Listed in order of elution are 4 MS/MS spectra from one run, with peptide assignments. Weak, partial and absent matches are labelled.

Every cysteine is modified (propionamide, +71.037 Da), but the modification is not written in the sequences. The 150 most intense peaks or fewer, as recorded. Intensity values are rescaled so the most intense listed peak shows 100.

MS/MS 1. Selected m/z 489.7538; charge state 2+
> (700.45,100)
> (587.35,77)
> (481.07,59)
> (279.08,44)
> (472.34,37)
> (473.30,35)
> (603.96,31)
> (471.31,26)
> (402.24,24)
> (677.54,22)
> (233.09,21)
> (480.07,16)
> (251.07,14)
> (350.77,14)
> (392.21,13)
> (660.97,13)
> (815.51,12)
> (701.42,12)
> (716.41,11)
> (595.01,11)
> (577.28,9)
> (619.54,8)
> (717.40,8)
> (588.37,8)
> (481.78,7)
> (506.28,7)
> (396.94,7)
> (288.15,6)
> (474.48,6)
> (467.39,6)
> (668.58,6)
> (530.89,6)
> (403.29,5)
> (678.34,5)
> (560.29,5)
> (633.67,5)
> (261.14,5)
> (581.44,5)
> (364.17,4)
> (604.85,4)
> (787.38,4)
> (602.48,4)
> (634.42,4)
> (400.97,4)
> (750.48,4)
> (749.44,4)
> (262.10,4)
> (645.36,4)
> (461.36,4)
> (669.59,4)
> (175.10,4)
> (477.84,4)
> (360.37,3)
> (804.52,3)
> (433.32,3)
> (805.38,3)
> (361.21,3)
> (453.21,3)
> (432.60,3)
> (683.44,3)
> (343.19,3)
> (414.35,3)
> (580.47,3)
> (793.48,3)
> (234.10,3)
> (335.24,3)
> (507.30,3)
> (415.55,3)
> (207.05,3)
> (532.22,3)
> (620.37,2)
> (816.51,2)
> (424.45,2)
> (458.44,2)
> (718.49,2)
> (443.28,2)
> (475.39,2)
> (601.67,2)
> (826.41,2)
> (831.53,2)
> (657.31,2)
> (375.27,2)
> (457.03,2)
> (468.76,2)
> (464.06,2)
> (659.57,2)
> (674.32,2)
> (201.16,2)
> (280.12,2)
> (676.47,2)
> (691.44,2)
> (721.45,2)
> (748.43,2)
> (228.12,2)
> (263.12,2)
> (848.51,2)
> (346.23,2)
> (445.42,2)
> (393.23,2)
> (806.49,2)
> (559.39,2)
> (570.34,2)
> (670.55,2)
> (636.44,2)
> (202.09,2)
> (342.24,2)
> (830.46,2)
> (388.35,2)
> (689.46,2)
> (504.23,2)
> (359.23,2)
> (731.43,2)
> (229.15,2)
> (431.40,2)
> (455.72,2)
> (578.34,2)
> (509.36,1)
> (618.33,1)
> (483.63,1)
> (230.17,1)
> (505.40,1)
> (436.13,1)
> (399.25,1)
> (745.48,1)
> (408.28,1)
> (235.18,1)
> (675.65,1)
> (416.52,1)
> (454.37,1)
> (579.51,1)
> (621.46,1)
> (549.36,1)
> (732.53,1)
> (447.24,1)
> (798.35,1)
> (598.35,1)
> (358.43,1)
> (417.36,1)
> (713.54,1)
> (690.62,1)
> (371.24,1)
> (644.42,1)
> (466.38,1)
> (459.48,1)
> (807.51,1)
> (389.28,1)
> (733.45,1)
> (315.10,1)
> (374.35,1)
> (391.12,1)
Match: YDINANIR
Certainty: almost certain
Precursor mass error: +0.0 ppm
Share of listed intensity explained: 51%
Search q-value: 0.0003
Protein: Pyruvate carboxylase (pycA, Q18CA4)
Location: 963-970
Organism: Clostridioides difficile
Neutral mass: 977.493 Da
Peak identities: 175.10 y1+, 288.15 y2+, 402.24 y3+, 473.30 y4+, 587.35 y5+, 700.45 y6+, 350.77 y6++, 815.51 y7+, 279.08 b2+, 392.21 b3+, 506.28 b4+, 577.28 b5+, 683.44 y6-NH3+, 261.14 b2-H2O+, 560.29 b5-NH3+, 787.38 b7-NH3+, 251.07 a2+, 364.17 a3+, 481.07 precursor-H2O++, 393.23 b3+ isotope, 403.29 y3+ isotope, 474.48 y4+ isotope, 507.30 b4+ isotope, 578.34 b5+ isotope, 588.37 y5+ isotope, 701.42 y6+ isotope, 816.51 y7+ isotope

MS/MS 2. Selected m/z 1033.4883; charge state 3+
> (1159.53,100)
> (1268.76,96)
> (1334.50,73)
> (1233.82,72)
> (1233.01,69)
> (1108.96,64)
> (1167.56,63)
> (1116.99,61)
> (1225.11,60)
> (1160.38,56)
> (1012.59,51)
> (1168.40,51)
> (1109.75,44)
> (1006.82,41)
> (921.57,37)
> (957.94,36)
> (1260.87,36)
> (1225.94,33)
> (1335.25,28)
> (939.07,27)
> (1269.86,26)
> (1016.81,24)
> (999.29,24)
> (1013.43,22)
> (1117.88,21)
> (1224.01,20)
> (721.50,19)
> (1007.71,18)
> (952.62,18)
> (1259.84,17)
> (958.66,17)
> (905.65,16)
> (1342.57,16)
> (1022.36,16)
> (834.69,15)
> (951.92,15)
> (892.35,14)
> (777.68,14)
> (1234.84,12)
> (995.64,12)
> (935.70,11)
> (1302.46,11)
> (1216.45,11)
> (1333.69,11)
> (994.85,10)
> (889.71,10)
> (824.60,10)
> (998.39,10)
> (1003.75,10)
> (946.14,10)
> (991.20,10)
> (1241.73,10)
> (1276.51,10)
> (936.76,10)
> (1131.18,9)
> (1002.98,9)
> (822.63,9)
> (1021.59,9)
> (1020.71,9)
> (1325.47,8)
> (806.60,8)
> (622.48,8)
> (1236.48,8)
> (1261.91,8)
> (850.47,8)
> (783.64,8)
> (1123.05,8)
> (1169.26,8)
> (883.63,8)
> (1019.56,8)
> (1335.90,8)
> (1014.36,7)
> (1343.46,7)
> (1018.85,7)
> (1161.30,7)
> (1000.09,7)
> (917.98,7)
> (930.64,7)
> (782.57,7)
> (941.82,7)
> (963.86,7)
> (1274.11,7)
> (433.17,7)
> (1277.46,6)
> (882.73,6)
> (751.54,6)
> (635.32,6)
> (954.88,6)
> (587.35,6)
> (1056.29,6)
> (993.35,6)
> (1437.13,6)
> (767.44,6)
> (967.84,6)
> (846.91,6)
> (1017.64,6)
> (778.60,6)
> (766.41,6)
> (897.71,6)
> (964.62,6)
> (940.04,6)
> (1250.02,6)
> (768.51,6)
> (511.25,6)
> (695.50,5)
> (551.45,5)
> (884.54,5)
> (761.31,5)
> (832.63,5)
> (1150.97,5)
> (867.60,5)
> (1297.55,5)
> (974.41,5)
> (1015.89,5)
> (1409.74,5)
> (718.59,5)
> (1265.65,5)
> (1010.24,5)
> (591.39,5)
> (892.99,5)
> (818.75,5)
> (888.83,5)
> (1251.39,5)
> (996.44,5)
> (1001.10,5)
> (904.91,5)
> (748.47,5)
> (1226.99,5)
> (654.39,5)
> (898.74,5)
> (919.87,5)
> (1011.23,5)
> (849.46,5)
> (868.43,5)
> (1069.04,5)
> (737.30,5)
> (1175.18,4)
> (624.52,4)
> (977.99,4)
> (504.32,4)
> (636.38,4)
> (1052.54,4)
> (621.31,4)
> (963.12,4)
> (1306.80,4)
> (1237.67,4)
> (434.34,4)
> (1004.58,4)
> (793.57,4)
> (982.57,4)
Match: DLGM(+15.99)MAMTYGNVYVAQVAM(+15.99)GADKNQFIK
Certainty: about even
Alternative assignments: DLGMM(+15.99)AMTYGNVYVAQVAM(+15.99)GADKNQFIK (less likely); DLGM(+15.99)MAM(+15.99)TYGNVYVAQVAMGADKNQFIK (less likely); DLGM(+15.99)M(+15.99)AMTYGNVYVAQVAMGADKNQFIK (less likely)
Positional isomers that this scan does not fully resolve.
Neutral mass: 3097.443 Da
Peak identities, assuming the first: 777.68 y6+, 892.35 y7+, 1020.71 y9+, 1167.56 y10+, 1006.82 y18++, 1116.99 y20++, 1233.01 y22++, 1333.69 y24++, 889.71 y24+++, 433.17 b4+, 635.32 b6+, 766.41 b7+, 778.60 y6+ isotope, 1168.40 y10+ isotope

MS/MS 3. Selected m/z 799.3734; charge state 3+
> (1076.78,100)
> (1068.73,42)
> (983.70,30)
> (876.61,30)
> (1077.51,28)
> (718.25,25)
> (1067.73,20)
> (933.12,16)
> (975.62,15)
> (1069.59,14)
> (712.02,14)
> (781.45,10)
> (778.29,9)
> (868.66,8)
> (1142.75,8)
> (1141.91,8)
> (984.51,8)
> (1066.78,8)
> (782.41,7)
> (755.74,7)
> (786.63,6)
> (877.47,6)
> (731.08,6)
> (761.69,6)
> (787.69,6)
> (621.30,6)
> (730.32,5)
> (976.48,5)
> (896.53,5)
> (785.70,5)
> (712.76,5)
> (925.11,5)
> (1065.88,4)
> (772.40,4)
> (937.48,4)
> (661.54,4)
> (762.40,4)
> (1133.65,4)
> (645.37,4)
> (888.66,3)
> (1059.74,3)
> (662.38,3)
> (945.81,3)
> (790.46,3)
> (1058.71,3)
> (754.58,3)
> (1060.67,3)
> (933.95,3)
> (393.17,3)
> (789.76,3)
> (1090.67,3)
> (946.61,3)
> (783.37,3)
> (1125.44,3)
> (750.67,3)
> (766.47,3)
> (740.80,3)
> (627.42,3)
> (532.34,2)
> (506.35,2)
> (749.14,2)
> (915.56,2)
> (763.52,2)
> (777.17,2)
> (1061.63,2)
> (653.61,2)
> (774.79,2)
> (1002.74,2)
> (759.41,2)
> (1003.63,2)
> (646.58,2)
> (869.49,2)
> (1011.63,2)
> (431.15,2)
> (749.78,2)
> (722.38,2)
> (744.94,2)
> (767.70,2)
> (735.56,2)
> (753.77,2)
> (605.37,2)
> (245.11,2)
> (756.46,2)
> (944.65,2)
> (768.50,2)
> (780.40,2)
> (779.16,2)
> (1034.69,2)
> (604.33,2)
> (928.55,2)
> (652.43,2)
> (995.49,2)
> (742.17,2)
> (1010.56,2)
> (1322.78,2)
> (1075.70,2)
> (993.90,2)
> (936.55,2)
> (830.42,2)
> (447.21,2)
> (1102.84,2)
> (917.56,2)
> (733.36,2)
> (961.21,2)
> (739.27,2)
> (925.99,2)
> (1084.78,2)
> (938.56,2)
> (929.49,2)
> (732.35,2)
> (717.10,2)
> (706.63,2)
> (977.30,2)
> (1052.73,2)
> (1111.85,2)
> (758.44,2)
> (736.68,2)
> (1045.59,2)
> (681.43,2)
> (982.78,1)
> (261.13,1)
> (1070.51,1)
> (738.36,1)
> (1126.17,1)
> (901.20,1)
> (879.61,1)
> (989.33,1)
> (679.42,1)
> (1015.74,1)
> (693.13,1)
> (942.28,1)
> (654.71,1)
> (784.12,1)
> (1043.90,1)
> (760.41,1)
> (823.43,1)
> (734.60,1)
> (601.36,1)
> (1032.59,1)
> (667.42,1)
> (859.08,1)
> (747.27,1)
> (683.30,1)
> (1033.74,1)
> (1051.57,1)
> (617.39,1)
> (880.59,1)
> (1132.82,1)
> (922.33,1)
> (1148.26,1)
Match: IMWTLYEHPDVDFQDLAM(+15.99)R
Certainty: almost certain
Precursor mass error: +0.3 ppm
Share of listed intensity explained: 38%
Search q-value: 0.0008
Protein: Aldehyde-alcohol dehydrogenase (adhE1, Q184F6)
Location: 558-576
Organism: Clostridioides difficile
Neutral mass: 2395.098 Da
Peak identities: 393.17 y3+, 621.30 y5+, 896.53 y7+, 730.32 y12++, 876.61 y14++, 933.12 y15++, 983.70 y16++, 1076.78 y17++, 718.25 y17+++, 431.15 b3+, 532.34 b4+, 645.37 b5+, 937.48 b7+, 1067.73 y17-H2O++, 712.02 y17-H2O+++, 938.56 b7+ isotope

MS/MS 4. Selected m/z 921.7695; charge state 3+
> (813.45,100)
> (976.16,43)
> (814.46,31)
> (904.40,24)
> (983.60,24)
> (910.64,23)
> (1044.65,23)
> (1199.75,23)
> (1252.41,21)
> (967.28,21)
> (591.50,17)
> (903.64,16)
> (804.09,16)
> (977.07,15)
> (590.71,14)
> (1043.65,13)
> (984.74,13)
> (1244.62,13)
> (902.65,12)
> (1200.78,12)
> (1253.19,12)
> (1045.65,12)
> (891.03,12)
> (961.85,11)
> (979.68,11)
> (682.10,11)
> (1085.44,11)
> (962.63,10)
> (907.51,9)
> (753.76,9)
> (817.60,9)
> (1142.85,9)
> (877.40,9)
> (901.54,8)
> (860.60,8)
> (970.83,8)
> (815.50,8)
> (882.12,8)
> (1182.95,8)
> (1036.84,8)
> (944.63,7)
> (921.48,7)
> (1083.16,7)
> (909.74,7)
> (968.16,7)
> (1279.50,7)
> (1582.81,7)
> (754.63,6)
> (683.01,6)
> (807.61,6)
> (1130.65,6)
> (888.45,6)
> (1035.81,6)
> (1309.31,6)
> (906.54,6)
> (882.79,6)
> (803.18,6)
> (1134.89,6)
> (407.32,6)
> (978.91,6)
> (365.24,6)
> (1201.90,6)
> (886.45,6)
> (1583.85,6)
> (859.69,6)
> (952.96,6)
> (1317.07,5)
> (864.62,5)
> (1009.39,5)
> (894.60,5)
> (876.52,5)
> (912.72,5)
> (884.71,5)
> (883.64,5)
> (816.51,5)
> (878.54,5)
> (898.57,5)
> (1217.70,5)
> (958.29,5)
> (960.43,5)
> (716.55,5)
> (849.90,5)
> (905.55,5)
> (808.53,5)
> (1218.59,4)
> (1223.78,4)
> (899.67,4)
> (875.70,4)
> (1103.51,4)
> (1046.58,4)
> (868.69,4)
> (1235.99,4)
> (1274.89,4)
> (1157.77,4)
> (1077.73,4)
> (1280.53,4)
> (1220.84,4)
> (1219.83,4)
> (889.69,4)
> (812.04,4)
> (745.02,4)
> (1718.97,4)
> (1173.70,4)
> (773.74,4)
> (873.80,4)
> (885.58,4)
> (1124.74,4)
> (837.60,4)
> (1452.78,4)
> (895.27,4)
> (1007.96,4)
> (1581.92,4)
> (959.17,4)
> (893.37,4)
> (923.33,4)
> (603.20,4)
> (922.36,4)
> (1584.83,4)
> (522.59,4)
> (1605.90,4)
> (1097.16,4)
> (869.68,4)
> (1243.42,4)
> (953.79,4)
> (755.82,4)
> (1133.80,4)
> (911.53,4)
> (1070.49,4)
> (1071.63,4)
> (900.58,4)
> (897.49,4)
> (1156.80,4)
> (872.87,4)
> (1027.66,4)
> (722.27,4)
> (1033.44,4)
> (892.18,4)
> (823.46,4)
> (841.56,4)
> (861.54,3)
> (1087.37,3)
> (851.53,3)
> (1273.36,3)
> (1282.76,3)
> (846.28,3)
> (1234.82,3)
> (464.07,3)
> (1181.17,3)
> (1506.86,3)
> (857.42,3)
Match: MEGYNVLHPM(+15.99)GWDSFGLPAENAAIK
Certainty: highly likely
Precursor mass error: +1.2 ppm
Share of listed intensity explained: 26%
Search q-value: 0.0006
Protein: Leucine--tRNA ligase (leuS, Q182K8)
Location: 68-92
Organism: Clostridioides difficile
Neutral mass: 2762.287 Da
Peak identities: 813.45 y8+, 983.60 y10+, 1130.65 y11+, 1085.44 y20++, 817.60 b14++, 891.03 b15++, 976.16 b17++, 901.54 y17-H2O++, 910.64 y17++ or b16-H2O++, 1252.41 y23++ or b23++, 814.46 y8+ isotope, 984.74 y10+ isotope

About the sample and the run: The sample under study is from Clostridioides difficile 630. The study establishes 15N metabolic labeling for relative protein quantification in Clostridioides difficile 630Δerm. Cytosolic proteomes of cells grown in complex medium (BHI) and two minimal media (CDMM, CDCM), harvested in late exponential and early stationary phase in biological triplicates, were spiked with a 15N-labelled heavy standard and compared with label-free quantification (NSAF, LFQ). Conditions of this sample: strain: 630Δerm; material: cells; extract: cytosolic protein fraction; medium: brain heart infusion (BHI) complex medium; time: late exponential phase; internal standard: 15N-labelled cells grown on 15N-CDCM. Digestion of the proteins employed trypsin. Setup: LTQ Orbitrap Velos, CID. Fragment m/z values are accurate only to about 0.5.